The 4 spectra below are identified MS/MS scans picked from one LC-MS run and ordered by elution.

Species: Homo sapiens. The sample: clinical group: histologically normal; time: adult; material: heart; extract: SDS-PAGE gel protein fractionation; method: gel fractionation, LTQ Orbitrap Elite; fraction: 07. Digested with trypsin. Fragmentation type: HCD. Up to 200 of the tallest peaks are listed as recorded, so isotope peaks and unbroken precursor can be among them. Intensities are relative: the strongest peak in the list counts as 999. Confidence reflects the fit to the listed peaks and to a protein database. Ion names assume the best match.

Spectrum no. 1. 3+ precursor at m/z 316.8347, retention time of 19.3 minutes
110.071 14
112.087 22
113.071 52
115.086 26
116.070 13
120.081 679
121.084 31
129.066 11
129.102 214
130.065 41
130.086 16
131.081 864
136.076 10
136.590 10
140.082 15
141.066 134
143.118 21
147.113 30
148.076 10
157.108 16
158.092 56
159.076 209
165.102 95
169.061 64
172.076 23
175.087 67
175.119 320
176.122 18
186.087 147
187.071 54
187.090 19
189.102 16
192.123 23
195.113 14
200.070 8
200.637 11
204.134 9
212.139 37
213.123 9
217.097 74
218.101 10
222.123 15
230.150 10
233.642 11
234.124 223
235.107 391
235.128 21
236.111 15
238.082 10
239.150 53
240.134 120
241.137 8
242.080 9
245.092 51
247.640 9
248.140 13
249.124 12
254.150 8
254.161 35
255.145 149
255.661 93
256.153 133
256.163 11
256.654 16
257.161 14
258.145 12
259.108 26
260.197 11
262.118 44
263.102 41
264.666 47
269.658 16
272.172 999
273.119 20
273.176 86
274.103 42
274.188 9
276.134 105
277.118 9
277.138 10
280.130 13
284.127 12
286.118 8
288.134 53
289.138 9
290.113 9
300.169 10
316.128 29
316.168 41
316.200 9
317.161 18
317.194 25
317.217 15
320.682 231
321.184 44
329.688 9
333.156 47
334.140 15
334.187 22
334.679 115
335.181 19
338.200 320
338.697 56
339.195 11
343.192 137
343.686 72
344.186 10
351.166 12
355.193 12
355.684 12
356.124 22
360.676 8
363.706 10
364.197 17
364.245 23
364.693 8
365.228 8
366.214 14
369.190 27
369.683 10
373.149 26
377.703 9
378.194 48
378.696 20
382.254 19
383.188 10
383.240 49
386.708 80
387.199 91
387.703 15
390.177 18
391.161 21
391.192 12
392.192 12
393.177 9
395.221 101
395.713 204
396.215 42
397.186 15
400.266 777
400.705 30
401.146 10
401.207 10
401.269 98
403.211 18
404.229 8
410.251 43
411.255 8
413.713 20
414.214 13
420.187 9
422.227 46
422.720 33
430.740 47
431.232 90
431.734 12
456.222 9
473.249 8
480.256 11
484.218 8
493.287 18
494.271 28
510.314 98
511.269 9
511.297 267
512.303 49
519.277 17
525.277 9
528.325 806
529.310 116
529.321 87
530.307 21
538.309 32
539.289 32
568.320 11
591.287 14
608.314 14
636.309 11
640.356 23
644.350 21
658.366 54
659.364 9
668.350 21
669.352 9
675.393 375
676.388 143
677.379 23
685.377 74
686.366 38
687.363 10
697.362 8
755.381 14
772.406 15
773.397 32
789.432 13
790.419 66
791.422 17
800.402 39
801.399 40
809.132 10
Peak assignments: 175.119 y1, 272.172 y2, 136.590 y2²⁺, 400.266 y3, 200.637 y3²⁺, 528.325 y4, 264.666 y4²⁺, 675.393 y5, 338.200 y5²⁺, 790.419 y6, 395.713 y6²⁺, 431.232 y7²⁺, 159.076 b2, 274.103 b3, 157.108 y1-H2O, 158.092 y1-NH3, 254.161 y2-H2O, 255.145 y2-NH3, 382.254 y3-H2O, 383.240 y3-NH3, 192.123 y3-NH3²⁺, 510.314 y4-H2O, 511.297 y4-NH3, 256.153 y4-NH3²⁺, 658.366 y5-NH3, 329.688 y5-NH3²⁺, 773.397 y6-NH3, 387.199 y6-NH3²⁺, 422.720 y7-NH3²⁺, 141.066 b2-H2O, 131.081 a2, 187.071 int. AN[Deamidated], 235.107 int. N[Deamidated]F-CO, 248.140 int. FQ-CO, 257.161 int. QK, 263.102 int. N[Deamidated]F, 276.134 int. FQ, 334.140 int. AN[Deamidated]F, 391.161 int. N[Deamidated]FQ, 404.229 int. FQK, 112.087 Imm-R-NH3, 120.081 Imm-F, 121.084 Imm-F M+1, 176.122 y1 M+1, 236.111 int. N[Deamidated]F-CO M+1, 256.654 y4-NH3²⁺ M+1, 273.176 y2 M+1, 277.138 int. FQ M+1, 387.703 y6-NH3²⁺ M+1, 396.215 y6²⁺ M+1, 431.734 y7²⁺ M+1, 512.303 y4-NH3 M+1, 659.364 y5-NH3 M+1, 791.422 y6 M+1
Candidate: SAN[Deamidated]FQKPR [99%]
Theoretical neutral mass: 947.4825 Da; From protein: Myosin-7 (MYH7, P12883); Position in protein: 560-567; Order taken from the database: none

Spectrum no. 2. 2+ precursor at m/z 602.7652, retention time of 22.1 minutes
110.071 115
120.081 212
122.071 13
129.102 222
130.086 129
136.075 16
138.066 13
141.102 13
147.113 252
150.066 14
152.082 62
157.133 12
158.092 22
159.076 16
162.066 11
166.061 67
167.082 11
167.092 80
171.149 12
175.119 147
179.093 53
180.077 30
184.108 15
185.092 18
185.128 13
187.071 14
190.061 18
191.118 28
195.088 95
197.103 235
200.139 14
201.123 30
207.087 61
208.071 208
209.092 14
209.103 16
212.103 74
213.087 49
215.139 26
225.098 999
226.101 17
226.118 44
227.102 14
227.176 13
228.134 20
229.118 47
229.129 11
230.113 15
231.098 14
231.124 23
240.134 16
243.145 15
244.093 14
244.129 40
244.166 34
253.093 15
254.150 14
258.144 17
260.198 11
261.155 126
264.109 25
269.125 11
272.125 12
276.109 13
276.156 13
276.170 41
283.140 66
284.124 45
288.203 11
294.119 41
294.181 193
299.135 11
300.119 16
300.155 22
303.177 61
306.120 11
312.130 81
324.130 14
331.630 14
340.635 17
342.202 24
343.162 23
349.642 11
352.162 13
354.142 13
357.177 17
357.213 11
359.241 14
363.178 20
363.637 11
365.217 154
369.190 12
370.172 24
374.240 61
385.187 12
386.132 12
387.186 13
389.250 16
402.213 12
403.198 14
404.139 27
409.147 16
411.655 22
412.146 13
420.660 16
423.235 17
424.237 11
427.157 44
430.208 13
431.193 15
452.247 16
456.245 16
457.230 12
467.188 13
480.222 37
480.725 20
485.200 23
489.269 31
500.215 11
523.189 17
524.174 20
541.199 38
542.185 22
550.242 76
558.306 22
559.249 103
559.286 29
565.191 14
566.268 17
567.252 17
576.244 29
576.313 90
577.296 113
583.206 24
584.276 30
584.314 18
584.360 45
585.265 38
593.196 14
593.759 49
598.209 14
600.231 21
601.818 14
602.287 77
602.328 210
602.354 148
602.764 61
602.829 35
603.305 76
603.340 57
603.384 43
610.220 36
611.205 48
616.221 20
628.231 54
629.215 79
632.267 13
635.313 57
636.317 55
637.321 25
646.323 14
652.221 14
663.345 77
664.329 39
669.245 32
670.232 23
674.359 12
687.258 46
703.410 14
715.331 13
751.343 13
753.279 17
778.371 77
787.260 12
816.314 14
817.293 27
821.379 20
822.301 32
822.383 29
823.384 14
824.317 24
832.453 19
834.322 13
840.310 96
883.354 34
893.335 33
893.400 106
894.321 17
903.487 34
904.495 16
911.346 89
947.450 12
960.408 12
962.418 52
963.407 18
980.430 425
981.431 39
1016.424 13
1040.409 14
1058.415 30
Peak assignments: 147.113 y1, 294.181 y2, 365.217 y3, 577.296 y5, 664.329 y6, 778.371 y7, 893.400 y8, 980.430 y9, 559.249 y10²⁺, 225.098 b2, 312.130 b3, 427.157 b4, 541.199 b5, 628.231 b6, 840.310 b8, 420.660 b8²⁺, 911.346 b9, 1058.415 b10, 129.102 y1-H2O, 130.086 y1-NH3, 276.170 y2-H2O, 646.323 y6-H2O, 962.418 y9-H2O, 963.407 y9-NH3, 550.242 y10-H2O²⁺, 207.087 b2-H2O, 294.119 b3-H2O, 409.147 b4-H2O, 523.189 b5-H2O, 524.174 b5-NH3, 610.220 b6-H2O, 611.205 b6-NH3, 354.142 b7-H2O²⁺, 822.301 b8-H2O, 411.655 b8-H2O²⁺, 412.146 b8-NH3²⁺, 893.335 b9-H2O, 894.321 b9-NH3, 1040.409 b10-H2O, 197.103 a2, 883.354 a9, 593.759 prec-H2O²⁺, 602.764 prec²⁺, 159.076 int. N[Deamidated]A-CO, 167.082 int. SP-H2O, 185.092 int. SP, 187.071 int. N[Deamidated]A, 213.087 int. PN[Deamidated], 284.124 int. PN[Deamidated]A, 299.135 int. NSP, 300.119 int. SPN[Deamidated], 404.139 int. SDNS, 431.193 int. PN[Deamidated]AF, 110.071 Imm-H, 120.081 Imm-F, 226.101 b2 M+1, 981.431 y9 M+1
Candidate: SHSDNSPN[Deamidated]AFK [85%]; alternatively SHSDN[Deamidated]SPNAFK [15%]
Theoretical neutral mass: 1203.5156 Da; From protein: Sorbin and SH3 domain-containing protein 2 (SORBS2, O94875); Position in protein: 152-162; Order taken from the database: P7-N8

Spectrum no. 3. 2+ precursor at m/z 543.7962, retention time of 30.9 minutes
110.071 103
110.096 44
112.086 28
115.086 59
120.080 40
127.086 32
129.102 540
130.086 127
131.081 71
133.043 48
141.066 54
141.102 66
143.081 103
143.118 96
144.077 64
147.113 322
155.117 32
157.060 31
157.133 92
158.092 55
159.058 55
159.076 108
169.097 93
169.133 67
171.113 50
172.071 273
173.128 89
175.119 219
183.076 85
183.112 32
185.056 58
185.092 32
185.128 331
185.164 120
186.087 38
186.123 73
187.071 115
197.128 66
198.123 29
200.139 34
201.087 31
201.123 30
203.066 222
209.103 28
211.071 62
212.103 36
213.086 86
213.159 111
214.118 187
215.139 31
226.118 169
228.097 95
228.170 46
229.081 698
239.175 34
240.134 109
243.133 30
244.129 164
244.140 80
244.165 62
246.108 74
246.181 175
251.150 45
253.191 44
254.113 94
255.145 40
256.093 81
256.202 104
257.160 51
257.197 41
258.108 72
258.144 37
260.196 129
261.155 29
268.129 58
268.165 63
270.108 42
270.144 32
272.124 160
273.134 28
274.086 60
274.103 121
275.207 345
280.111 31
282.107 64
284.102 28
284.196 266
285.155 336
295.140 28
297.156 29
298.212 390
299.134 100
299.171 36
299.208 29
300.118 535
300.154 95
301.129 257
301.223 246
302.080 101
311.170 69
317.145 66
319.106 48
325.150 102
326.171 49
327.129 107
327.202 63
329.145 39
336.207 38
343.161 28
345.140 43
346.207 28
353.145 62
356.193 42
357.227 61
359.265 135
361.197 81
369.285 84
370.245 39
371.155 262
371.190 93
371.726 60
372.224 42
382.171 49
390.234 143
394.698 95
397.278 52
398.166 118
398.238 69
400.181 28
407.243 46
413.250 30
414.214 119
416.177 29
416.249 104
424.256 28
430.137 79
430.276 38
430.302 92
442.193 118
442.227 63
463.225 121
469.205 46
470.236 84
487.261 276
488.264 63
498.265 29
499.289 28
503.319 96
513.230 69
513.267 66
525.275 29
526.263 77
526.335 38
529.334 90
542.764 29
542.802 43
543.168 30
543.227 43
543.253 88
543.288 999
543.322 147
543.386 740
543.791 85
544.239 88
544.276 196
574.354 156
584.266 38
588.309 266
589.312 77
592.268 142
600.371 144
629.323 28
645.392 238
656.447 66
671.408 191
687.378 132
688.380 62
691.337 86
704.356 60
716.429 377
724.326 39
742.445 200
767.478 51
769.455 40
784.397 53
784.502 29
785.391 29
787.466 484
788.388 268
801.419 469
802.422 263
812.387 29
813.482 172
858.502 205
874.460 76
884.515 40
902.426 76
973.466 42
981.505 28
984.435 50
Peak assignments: 147.113 y1, 275.207 y2, 390.234 y3, 503.319 y4, 574.354 y5, 645.392 y6, 716.429 y7, 787.466 y8, 858.502 y9, 812.387 b9, 129.102 y1-H2O, 130.086 y1-NH3, 257.197 y2-H2O, 372.224 y3-H2O, 769.455 y8-H2O, 784.397 a9
Candidate: [Carbamyl]-ANAAAAALDKK [90%]
Theoretical neutral mass: 1085.5829 Da; From protein: Putative uncharacterized protein MYH16 (MYH16, Q9H6N6); Position in protein: 598-608; Order taken from the database: A1-N2

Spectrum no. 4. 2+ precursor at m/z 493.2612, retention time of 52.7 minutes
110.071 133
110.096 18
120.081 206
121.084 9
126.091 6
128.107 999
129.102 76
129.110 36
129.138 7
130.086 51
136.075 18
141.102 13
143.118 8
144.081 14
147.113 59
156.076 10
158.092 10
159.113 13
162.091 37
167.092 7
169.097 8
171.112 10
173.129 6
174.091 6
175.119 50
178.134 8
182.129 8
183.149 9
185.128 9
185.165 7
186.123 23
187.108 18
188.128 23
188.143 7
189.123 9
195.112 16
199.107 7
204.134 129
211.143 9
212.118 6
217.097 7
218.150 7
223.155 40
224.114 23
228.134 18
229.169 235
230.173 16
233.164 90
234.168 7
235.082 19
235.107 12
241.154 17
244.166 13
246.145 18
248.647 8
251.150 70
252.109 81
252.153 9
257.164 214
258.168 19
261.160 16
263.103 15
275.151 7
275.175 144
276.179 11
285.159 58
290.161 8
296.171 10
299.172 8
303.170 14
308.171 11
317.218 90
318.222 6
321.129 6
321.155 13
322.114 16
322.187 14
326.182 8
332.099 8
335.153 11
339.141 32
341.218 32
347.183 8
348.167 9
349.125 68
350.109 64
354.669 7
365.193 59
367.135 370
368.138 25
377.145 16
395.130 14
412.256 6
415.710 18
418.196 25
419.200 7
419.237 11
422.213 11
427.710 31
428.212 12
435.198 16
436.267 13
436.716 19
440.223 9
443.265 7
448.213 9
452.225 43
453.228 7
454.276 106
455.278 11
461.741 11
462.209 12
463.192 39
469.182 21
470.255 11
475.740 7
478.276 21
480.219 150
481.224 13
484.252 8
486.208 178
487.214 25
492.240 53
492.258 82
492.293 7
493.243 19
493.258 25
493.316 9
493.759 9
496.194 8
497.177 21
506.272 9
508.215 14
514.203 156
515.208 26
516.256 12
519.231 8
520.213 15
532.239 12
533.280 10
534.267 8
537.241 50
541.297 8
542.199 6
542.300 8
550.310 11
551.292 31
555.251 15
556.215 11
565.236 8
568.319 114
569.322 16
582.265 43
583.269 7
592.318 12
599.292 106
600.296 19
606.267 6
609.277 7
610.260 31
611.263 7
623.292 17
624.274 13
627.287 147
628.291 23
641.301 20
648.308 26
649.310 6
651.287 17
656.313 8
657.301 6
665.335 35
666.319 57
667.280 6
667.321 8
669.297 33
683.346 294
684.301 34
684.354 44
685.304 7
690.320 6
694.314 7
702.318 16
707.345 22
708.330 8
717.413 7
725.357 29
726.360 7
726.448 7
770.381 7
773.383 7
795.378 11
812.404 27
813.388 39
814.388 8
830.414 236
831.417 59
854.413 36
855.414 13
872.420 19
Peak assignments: 147.113 y1, 204.134 y2, 317.218 y3, 454.276 y4, 568.319 y5, 683.346 y6, 830.414 y7, 415.710 y7²⁺, 303.170 b2, 418.196 b3, 532.239 b4, 669.297 b5, 335.153 b5²⁺, 129.102 y1-H2O, 130.086 y1-NH3, 186.123 y2-H2O, 187.108 y2-NH3, 436.267 y4-H2O, 551.292 y5-NH3, 665.335 y6-H2O, 666.319 y6-NH3, 812.404 y7-H2O, 813.388 y7-NH3, 285.159 b2-H2O, 651.287 b5-H2O, 128.107 a1, 275.175 a2, 641.301 a5, 484.252 prec-H2O²⁺, 493.258 prec²⁺, 143.118 int. LG-CO, 171.112 int. LG, 223.155 int. HL-CO, 224.114 int. NH-CO, 235.107 int. FD-CO, 251.150 int. HL, 252.109 int. NH, 263.103 int. FD, 308.171 int. HLG, 365.193 int. NHL, 367.135 int. DNH, 377.145 int. FDN, 422.213 int. NHLG, 480.219 int. DNHL, 514.203 int. FDNH, 110.071 Imm-H, 120.081 Imm-F, 121.084 Imm-F M+1, 129.110 a1 M+1, 252.153 int. HL M+1, 276.179 a2 M+1, 318.222 y3 M+1, 368.138 int. DNH M+1, 419.200 b3 M+1, 455.278 y4 M+1, 481.224 int. DNHL M+1, 493.759 prec²⁺ M+1, 515.208 int. FDNH M+1, 569.322 y5 M+1, 667.321 y6-NH3 M+1, 684.354 y6 M+1, 814.388 y7-NH3 M+1, 831.417 y7 M+1
Candidate: [Acetyl]-LFDNHLGK [99%]
Theoretical neutral mass: 984.5029 Da; From protein: Myosin-7 (MYH7, P12883); Position in protein: 552-559; Order taken from the database: none